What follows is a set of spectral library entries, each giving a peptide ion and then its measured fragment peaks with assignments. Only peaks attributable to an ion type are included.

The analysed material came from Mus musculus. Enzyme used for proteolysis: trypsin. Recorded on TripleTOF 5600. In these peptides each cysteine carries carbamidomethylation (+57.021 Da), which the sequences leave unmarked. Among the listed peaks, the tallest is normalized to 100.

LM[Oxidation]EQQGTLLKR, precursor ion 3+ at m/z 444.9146
[112.087] 25 imm R-NH3
[158.095] 23 y1-NH3
[175.118] 100 y1
[303.215] 37 y2
[416.299] 64 y3
[529.376] 26 y4
[630.419] 15 y5
[687.442] 65 y6
[797.491] 17 y7-H2O
[798.479] 32 y7-NH3
[815.511] 17 y7
Probability correct: 0.99